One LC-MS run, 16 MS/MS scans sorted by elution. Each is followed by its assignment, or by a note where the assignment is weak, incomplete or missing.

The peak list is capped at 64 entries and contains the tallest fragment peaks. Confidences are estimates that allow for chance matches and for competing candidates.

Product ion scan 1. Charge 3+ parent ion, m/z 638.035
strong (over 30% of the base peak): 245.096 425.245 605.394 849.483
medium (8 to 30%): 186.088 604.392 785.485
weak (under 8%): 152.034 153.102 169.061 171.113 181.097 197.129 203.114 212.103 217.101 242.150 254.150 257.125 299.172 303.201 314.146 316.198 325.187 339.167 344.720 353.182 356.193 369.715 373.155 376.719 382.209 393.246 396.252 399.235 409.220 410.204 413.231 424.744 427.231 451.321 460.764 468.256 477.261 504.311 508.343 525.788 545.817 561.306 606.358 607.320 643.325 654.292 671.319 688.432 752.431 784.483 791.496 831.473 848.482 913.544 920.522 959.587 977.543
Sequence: [+304.2071]-QAPHSQPAPGSVK[+304.2071] (moderate, 65%)
Peak annotations: 369.72 (b(4)++); 396.25 (y(5)++); 413.23 (b(5)++); 451.32 (y(1)+); 468.26 (b(6)-H2O++); 477.26 (b(6)++); 504.31 (b(2)+); 525.79 (b(7)++); 561.31 (b(8)++); 791.50 (y(5)+); 959.59 (y(7)+)

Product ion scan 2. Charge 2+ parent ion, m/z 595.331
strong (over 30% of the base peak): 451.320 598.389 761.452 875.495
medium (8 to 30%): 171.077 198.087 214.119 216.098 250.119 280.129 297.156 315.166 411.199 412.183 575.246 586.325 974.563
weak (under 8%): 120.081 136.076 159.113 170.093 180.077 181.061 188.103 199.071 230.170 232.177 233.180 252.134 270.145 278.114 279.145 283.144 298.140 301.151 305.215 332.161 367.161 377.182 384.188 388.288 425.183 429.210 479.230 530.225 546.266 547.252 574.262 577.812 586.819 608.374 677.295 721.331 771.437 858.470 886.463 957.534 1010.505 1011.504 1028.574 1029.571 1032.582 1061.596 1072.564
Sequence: QSVNYFK[+304.2071] (very strong, 99%)
Mods: a TMTpro tag on K7
Calculated mass: 1188.6464 Da
Bond coverage: 6 of 6
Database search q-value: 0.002
Residues the ladder does not order: none
Peak annotations: 120.08 (imm(F)); 136.08 (imm(Y)); 188.10 (a(2)+); 198.09 (b(2)-H2O+); 199.07 (b(2)-NH3+); 214.12 (internal-VN); 216.10 (b(2)+); 250.12 (internal-NY-CO); 278.11 (internal-NY); 297.16 (b(3)-H2O+); 298.14 (b(3)-NH3+); 301.15 (internal-SVN); 305.22 (whole tag); 315.17 (b(3)+); 377.18 (internal-VNY); 411.20 (b(4)-H2O+); 412.18 (b(4)-NH3+); 425.18 (internal-NYF); 429.21 (b(4)+); 451.32 (y(1)+); 574.26 (b(5)-H2O+); 575.25 (b(5)-NH3+); 586.33 (parent-H2O++); 586.82 (parent-NH3++); 598.39 (y(2)+); 721.33 (b(6)-H2O+); 761.45 (y(3)+); 858.47 (y(4)-NH3+); 875.50 (y(4)+); 957.53 (y(5)-NH3+); 974.56 (y(5)+); 1061.60 (y(6)+)

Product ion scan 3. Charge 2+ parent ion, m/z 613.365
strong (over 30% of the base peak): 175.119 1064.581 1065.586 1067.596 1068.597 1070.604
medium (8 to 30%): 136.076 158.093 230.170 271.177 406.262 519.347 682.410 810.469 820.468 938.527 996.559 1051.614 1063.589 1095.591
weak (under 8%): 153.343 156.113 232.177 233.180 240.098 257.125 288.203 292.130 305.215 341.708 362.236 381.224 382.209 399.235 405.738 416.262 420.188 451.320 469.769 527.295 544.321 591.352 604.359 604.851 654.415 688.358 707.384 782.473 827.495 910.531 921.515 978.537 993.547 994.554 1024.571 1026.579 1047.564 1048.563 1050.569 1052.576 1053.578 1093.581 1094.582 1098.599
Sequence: [+304.2071]-TLYQQLR (very strong, 99%)
Mods: a TMTpro tag on the N-terminus
Calculated mass: 1224.7151 Da
Bond coverage: 6 of 6
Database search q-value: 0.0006
Organism: Mus musculus
Residues the ladder does not order: none
Peak annotations: 136.08 (imm(Y)); 158.09 (y(1)-NH3+); 175.12 (y(1)+); 271.18 (y(2)-NH3+); 288.20 (y(2)+); 305.22 (whole tag); 399.24 (y(3)-NH3+); 406.26 (b(1)+); 416.26 (y(3)+); 420.19 (internal-YQQ); 519.35 (b(2)+); 527.30 (y(4)-NH3+); 544.32 (y(4)+); 604.36 (parent-H2O++); 604.85 (parent-NH3++); 654.42 (a(3)+); 682.41 (b(3)+); 707.38 (y(5)+); 782.47 (a(4)+); 810.47 (b(4)+); 820.47 (y(6)+); 910.53 (a(5)+); 938.53 (b(5)+); 1051.61 (b(6)+)

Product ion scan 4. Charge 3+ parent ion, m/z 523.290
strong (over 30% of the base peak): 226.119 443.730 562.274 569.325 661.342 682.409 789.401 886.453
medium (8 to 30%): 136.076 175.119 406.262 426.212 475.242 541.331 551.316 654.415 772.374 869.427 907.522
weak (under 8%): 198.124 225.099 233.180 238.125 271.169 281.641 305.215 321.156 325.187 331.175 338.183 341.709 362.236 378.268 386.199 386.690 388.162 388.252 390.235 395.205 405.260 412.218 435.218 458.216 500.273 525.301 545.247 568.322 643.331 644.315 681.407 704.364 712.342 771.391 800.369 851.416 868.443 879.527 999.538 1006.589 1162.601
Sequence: [+304.2071]-TYLPQVSHYR (very strong, 99%)
Mods: a TMTpro tag on the N-terminus
Calculated mass: 1566.8479 Da
Bond coverage: 9 of 9
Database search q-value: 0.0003
Organism: Mus musculus
Residues the ladder does not order: none
Peak annotations: 136.08 (imm(Y)); 175.12 (y(1)+); 198.12 (internal-PQ-CO); 225.10 (internal-SH); 226.12 (internal-PQ); 238.13 (y(3)++); 281.64 (y(4)++); 305.22 (whole tag); 321.16 (y(2)-NH3+); 325.19 (internal-PQV); 331.18 (y(5)++); 338.18 (y(2)+); 378.27 (a(1)+); 386.20 (y(6)-H2O++); 386.69 (y(6)-NH3++); 388.16 (internal-SHY); 395.21 (y(6)++); 406.26 (b(1)+); 412.22 (internal-PQVS); 435.22 (y(7)-NH3++); 443.73 (y(7)++); 458.22 (y(3)-NH3+); 475.24 (y(3)+); 500.27 (y(8)++); 541.33 (a(2)+); 545.25 (y(4)-NH3+); 551.32 (b(2)-H2O+); 562.27 (y(4)+); 569.33 (b(2)+); 643.33 (y(5)-H2O+); 644.32 (y(5)-NH3+); 654.42 (a(3)+); 661.34 (y(5)+); 682.41 (b(3)+); 712.34 (internal-PQVSHY); 771.39 (y(6)-H2O+); 772.37 (y(6)-NH3+); 789.40 (y(6)+); 868.44 (y(7)-H2O+); 869.43 (y(7)-NH3+); 879.53 (a(5)+); 886.45 (y(7)+); 907.52 (b(5)+); 999.54 (y(8)+); 1006.59 (b(6)+); 1162.60 (y(9)+)

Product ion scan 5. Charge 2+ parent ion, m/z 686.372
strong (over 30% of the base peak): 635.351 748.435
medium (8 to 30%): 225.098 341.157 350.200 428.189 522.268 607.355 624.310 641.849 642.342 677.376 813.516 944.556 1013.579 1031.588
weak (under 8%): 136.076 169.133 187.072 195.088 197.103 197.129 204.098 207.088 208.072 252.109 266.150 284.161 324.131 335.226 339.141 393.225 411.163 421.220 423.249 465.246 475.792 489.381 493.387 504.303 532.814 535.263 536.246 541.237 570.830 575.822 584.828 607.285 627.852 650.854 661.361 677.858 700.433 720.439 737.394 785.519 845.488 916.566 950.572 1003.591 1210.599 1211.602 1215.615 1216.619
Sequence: [+304.2071]-C[+57.0215]GLLPVSHNA (very strong, 99%)
Mods: a TMTpro tag on the N-terminus and carbamidomethylation on C1
Calculated mass: 1370.7301 Da
Bond coverage: 9 of 9
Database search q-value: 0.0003
Organism: Mus musculus
Residues the ladder does not order: none
Peak annotations: 169.13 (internal-PV-CO); 187.07 (y(2)-NH3+); 197.10 (internal-SH-CO); 197.13 (internal-PV); 204.10 (y(2)+); 207.09 (internal-SH-H2O); 225.10 (internal-SH); 252.11 (internal-HN); 266.15 (internal-PVS-H2O); 284.16 (internal-PVS); 324.13 (y(3)-NH3+); 339.14 (internal-SHN); 341.16 (y(3)+); 411.16 (y(4)-NH3+); 421.22 (internal-PVSH); 428.19 (y(4)+); 465.25 (b(1)+); 522.27 (b(2)+); 535.26 (internal-PVSHN); 575.82 (b(8)-H2O++); 584.83 (b(8)++); 607.29 (y(6)-NH3+); 607.36 (a(3)+); 624.31 (y(6)+); 635.35 (b(3)+); 641.85 (b(9)++); 677.86 (parent-NH3++); 720.44 (a(4)+); 737.39 (y(7)+); 748.44 (b(4)+); 845.49 (b(5)+); 916.57 (a(6)+); 944.56 (b(6)+); 1003.59 (a(7)+); 1013.58 (b(7)-H2O+); 1031.59 (b(7)+)

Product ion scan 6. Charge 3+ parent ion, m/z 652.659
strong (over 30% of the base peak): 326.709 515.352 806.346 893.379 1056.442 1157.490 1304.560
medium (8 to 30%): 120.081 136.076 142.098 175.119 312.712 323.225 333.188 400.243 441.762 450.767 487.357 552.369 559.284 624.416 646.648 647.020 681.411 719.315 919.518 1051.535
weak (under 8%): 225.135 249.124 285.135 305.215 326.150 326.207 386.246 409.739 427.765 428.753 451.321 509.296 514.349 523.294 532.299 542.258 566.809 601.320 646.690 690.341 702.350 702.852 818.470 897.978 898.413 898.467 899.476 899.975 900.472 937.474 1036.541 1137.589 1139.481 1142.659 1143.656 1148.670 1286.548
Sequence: [+304.2071]-PLHFTYSSC[+57.0215]PEASR (very strong, 99%)
Mods: a TMTpro tag on the N-terminus and carbamidomethylation on C9
Calculated mass: 1954.9532 Da
Bond coverage: 10 of 13
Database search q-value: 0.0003
Organism: Mus musculus
Residues the ladder does not order: P1-L2, P10-E11, A12-S13
Peak annotations: 120.08 (imm(F)); 136.08 (imm(Y)); 175.12 (y(1)+); 249.12 (internal-FT); 285.14 (internal-HF); 305.22 (whole tag); 326.71 (b(3)++); 333.19 (y(3)+); 400.24 (b(4)++); 441.76 (b(5)-H2O++); 450.77 (b(5)++); 487.36 (a(2)+); 515.35 (b(2)+); 523.29 (b(6)-H2O++); 532.30 (b(6)++); 542.26 (y(5)-NH3+); 559.28 (y(5)+); 566.81 (b(7)-H2O++); 624.42 (a(3)+); 690.34 (b(9)-H2O++); 719.32 (y(6)+); 806.35 (y(7)+); 893.38 (y(8)+); 1056.44 (y(9)+); 1139.48 (y(10)-H2O+); 1157.49 (y(10)+); 1286.55 (y(11)-H2O+); 1304.56 (y(11)+)

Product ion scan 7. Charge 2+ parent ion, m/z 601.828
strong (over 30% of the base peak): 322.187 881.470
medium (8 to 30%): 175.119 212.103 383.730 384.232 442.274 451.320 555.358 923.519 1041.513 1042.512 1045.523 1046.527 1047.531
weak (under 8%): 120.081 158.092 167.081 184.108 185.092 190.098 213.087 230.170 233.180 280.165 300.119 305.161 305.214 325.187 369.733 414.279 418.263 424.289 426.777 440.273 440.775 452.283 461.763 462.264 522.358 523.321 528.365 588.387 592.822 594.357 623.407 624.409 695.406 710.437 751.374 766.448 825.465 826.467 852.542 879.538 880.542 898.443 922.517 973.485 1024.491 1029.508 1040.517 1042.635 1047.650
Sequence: [+304.2071]-FAATADFR (very strong, 99%)
Mods: a TMTpro tag on the N-terminus
Calculated mass: 1201.6416 Da
Bond coverage: 7 of 7
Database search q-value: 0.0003
Organism: Mus musculus
Residues the ladder does not order: none
Peak annotations: 120.08 (imm(F)); 158.09 (y(1)-NH3+); 175.12 (y(1)+); 305.16 (y(2)-NH3+); 305.21 (whole tag); 322.19 (y(2)+); 424.29 (a(1)+); 452.28 (b(1)+); 523.32 (b(2)+); 592.82 (parent-H2O++); 594.36 (b(3)+); 695.41 (b(4)+); 751.37 (y(7)+); 766.45 (b(5)+); 881.47 (b(6)+)

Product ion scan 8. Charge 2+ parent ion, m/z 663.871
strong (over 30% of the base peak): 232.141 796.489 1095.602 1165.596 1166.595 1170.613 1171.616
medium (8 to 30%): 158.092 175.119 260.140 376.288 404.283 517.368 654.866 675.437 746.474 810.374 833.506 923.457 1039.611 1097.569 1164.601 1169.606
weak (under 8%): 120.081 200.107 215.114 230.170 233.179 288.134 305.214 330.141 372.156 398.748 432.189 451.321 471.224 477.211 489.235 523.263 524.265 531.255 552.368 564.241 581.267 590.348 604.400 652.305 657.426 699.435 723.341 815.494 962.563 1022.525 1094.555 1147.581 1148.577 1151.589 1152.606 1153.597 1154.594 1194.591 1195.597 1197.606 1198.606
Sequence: [+304.2071]-VLSAASFDGR (very strong, 99%)
Mods: a TMTpro tag on the N-terminus
Calculated mass: 1325.7264 Da
Bond coverage: 8 of 9
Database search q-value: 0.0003
Organism: Mus musculus
Residues the ladder does not order: F7-D8
Peak annotations: 120.08 (imm(F)); 158.09 (y(1)-NH3+); 175.12 (y(1)+); 215.11 (y(2)-NH3+); 232.14 (y(2)+); 305.21 (whole tag); 330.14 (y(3)-NH3+); 376.29 (a(1)+); 404.28 (b(1)+); 477.21 (y(4)-NH3+); 517.37 (b(2)+); 564.24 (y(5)-NH3+); 581.27 (y(5)+); 604.40 (b(3)+); 652.31 (y(6)+); 654.87 (parent-H2O++); 657.43 (b(4)-H2O+); 675.44 (b(4)+); 723.34 (y(7)+); 746.47 (b(5)+); 810.37 (y(8)+); 815.49 (b(6)-H2O+); 833.51 (b(6)+); 923.46 (y(9)+); 962.56 (b(7)-H2O+); 1095.60 (b(8)+)

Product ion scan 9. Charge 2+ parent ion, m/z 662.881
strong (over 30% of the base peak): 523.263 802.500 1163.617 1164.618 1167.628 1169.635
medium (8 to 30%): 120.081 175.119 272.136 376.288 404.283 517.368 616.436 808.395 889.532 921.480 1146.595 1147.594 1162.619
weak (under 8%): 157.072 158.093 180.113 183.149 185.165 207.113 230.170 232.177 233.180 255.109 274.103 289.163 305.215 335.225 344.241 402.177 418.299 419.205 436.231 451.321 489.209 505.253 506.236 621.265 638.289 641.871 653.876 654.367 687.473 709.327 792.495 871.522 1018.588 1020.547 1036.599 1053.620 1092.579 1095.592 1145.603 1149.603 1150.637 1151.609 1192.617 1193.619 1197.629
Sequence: [+304.2071]-VLVADSFNR (very strong, 99%)
Mods: a TMTpro tag on the N-terminus
Calculated mass: 1323.7471 Da
Bond coverage: 8 of 8
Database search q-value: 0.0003
Organism: Mus musculus
Residues the ladder does not order: none
Peak annotations: 120.08 (imm(F)); 158.09 (y(1)-NH3+); 175.12 (y(1)+); 272.14 (y(2)-NH3+); 274.10 (internal-ADS); 289.16 (y(2)+); 305.22 (whole tag); 376.29 (a(1)+); 404.28 (b(1)+); 419.21 (y(3)-NH3+); 436.23 (y(3)+); 505.25 (y(4)-H2O+); 506.24 (y(4)-NH3+); 517.37 (b(2)+); 523.26 (y(4)+); 616.44 (b(3)+); 621.27 (y(5)-NH3+); 638.29 (y(5)+); 653.88 (parent-H2O++); 654.37 (parent-NH3++); 687.47 (b(4)+); 709.33 (y(6)+); 802.50 (b(5)+); 808.40 (y(7)+); 871.52 (b(6)-H2O+); 889.53 (b(6)+); 921.48 (y(8)+); 1018.59 (b(7)-H2O+); 1036.60 (b(7)+); 1150.64 (b(8)+)

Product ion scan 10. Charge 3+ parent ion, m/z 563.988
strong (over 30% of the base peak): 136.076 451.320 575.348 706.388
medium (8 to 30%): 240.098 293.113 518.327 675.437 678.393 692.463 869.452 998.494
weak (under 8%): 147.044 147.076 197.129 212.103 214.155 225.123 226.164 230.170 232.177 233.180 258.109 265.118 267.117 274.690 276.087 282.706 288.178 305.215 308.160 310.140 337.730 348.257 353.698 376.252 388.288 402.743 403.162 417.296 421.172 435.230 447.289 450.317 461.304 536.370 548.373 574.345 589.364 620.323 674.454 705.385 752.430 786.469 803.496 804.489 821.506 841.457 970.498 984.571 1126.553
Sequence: [+304.2071]-AAAGMYEQLK[+304.2071] (very strong, 99%)
Mods: a TMTpro tag on the N-terminus and a TMTpro tag on K10
Calculated mass: 1688.9417 Da
Bond coverage: 9 of 9
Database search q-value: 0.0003
Organism: Mus musculus
Residues the ladder does not order: none
Peak annotations: 136.08 (imm(Y)); 226.16 (y(1)++); 240.10 (internal-EQ-H2O); 258.11 (internal-EQ); 265.12 (internal-YE-CO); 282.71 (y(2)++); 293.11 (internal-YE); 305.22 (whole tag); 348.26 (a(1)+); 376.25 (b(1)+); 402.74 (y(4)-NH3++); 403.16 (internal-YEQ-H2O); 421.17 (internal-YEQ); 447.29 (b(2)+); 451.32 (y(1)+); 518.33 (b(3)+); 575.35 (b(4)+); 674.45 (y(3)-H2O+); 675.44 (y(3)-NH3+); 678.39 (a(5)+); 692.46 (y(3)+); 706.39 (b(5)+); 803.50 (y(4)-H2O+); 821.51 (y(4)+); 841.46 (a(6)+); 869.45 (b(6)+); 970.50 (a(7)+); 984.57 (y(5)+); 998.49 (b(7)+); 1126.55 (b(8)+)

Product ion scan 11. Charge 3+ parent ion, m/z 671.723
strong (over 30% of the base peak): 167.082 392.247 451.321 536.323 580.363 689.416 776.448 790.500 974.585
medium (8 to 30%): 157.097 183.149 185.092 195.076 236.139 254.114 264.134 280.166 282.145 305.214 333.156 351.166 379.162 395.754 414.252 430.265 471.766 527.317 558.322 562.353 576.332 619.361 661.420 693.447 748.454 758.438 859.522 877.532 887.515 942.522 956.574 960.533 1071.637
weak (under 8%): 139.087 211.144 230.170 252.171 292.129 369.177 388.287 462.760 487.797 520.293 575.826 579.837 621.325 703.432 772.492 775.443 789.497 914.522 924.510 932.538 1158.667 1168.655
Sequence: not identified

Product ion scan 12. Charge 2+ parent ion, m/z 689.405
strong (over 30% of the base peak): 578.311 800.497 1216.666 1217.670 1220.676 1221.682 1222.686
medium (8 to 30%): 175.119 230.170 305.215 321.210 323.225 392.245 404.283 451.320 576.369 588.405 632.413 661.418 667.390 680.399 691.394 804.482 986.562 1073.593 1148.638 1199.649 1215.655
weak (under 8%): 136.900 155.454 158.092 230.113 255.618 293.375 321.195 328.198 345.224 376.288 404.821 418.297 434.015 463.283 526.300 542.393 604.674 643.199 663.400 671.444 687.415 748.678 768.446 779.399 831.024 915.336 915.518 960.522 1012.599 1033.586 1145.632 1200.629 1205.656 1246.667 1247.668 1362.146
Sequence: [+304.2071]-SADILTQIGR (very strong, 99%)
Mods: a TMTpro tag on the N-terminus
Calculated mass: 1376.7948 Da
Bond coverage: 7 of 9
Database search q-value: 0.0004
Organism: Mus musculus
Residues the ladder does not order: T6-Q7, I8-G9
Peak annotations: 158.09 (y(1)-NH3+); 175.12 (y(1)+); 305.22 (whole tag); 328.20 (y(3)-NH3+); 345.22 (y(3)+); 392.25 (b(1)+); 463.28 (b(2)+); 578.31 (b(3)+); 663.40 (a(4)+); 680.40 (parent-H2O++); 687.42 (y(6)+); 691.39 (b(4)+); 800.50 (y(7)+); 804.48 (b(5)+); 915.52 (y(8)+); 986.56 (y(9)+); 1033.59 (b(7)+)

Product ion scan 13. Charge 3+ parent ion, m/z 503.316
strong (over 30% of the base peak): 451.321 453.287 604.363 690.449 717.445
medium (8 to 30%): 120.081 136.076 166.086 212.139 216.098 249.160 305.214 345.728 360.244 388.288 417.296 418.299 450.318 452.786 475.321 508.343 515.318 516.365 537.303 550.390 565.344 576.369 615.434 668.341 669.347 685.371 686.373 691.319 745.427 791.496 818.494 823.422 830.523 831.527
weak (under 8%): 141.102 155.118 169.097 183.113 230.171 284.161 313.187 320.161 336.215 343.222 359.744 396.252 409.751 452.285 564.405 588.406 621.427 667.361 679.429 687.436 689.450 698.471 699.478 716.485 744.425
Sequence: [+304.2071]-LGELTGT[-18.0106]VK[+304.2071] (strong, 90%)
Mods: a TMTpro tag on the N-terminus, dehydration on T7 and a TMTpro tag on K9
Calculated mass: 1506.9267 Da
Bond coverage: 7 of 8
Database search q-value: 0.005
Organism: Mus musculus
Residues the ladder does not order: G6-T7
Peak annotations: 305.21 (whole tag); 345.73 (y(4)++); 396.25 (y(5)++); 418.30 (b(1)+); 451.32 (y(1)+); 475.32 (b(2)+); 550.39 (y(2)+); 576.37 (a(3)+); 604.36 (b(3)+); 689.45 (a(4)+); 690.45 (y(4)+); 717.45 (b(4)+); 791.50 (y(5)+); 818.49 (b(5)+)

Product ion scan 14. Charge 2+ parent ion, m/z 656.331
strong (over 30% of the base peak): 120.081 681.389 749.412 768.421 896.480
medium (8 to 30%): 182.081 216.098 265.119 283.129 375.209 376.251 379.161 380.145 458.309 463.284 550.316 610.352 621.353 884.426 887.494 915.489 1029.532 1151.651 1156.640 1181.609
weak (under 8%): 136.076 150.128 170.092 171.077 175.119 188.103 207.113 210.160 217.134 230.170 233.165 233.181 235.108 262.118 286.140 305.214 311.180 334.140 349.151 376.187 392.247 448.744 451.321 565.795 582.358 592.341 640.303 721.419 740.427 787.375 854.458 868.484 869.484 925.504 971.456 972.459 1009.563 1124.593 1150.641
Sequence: [+304.2071]-ASFASFNTY (very strong, 99%)
Mods: a TMTpro tag on the N-terminus
Calculated mass: 1310.6468 Da
Bond coverage: 8 of 8
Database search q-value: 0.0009
Organism: Mus musculus
Residues the ladder does not order: none
Peak annotations: 120.08 (imm(F)); 136.08 (imm(Y)); 182.08 (y(1)+); 188.10 (internal-NT-CO); 207.11 (internal-SF-CO); 216.10 (internal-NT); 235.11 (internal-SF); 262.12 (internal-FN); 265.12 (y(2)-H2O+); 283.13 (y(2)+); 305.21 (whole tag); 349.15 (internal-SFN); 376.25 (b(1)+); 379.16 (y(3)-H2O+); 380.15 (y(3)-NH3+); 463.28 (b(2)+); 582.36 (a(3)+); 592.34 (b(3)-H2O+); 610.35 (b(3)+); 681.39 (b(4)+); 740.43 (a(5)+); 768.42 (b(5)+); 887.49 (a(6)+); 915.49 (b(6)+); 1029.53 (b(7)+)

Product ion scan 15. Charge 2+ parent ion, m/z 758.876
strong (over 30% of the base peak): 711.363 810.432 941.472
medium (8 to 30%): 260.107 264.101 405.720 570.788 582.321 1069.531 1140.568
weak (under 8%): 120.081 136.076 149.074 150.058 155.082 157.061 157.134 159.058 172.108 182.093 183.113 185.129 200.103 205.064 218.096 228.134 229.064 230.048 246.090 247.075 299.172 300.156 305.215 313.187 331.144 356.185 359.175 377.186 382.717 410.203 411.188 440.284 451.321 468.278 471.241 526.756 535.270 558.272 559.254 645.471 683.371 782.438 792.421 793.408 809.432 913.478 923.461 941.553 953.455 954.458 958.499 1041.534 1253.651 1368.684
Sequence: [+304.2071]-YNEVMQALNM (very strong, 99%)
Mods: a TMTpro tag on the N-terminus
Calculated mass: 1515.7386 Da
Bond coverage: 9 of 9
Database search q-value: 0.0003
Organism: Mus musculus
Residues the ladder does not order: none
Peak annotations: 136.08 (imm(Y)); 150.06 (y(1)+); 157.13 (internal-AL-CO); 172.11 (internal-QA-CO); 185.13 (internal-AL); 200.10 (internal-QA); 228.13 (internal-LN); 246.09 (y(2)-H2O+); 247.08 (y(2)-NH3+); 260.11 (internal-MQ); 264.10 (y(2)+); 299.17 (internal-ALN); 305.22 (whole tag); 313.19 (internal-QAL); 331.14 (internal-MQA); 359.18 (y(3)-H2O+); 377.19 (y(3)+); 440.28 (a(1)+); 468.28 (b(1)+); 559.25 (y(5)-NH3+); 582.32 (b(2)+); 683.37 (a(3)+); 711.36 (b(3)+); 782.44 (a(4)+); 792.42 (b(4)-H2O+); 793.41 (b(4)-NH3+); 810.43 (b(4)+); 913.48 (a(5)+); 923.46 (b(5)-H2O+); 941.47 (b(5)+); 1041.53 (a(6)+); 1069.53 (b(6)+); 1140.57 (b(7)+); 1253.65 (b(8)+)

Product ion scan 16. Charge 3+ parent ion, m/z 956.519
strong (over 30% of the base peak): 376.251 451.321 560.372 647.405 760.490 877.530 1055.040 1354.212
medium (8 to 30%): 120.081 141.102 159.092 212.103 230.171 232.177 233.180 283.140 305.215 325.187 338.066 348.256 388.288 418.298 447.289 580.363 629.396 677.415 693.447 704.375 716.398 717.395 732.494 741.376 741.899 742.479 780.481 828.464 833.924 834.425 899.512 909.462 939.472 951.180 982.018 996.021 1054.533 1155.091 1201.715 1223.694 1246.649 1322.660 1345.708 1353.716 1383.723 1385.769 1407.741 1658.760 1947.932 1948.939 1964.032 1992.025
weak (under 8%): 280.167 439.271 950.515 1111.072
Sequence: no confident match

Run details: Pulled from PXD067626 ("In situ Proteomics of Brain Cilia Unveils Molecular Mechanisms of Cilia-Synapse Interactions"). Taxonomy: Mus musculus. The sample: extract: streptavidin-enriched biotinylated proteins; fraction: fraction 7. Protease: trypsin. Acquired with HCD fragmentation.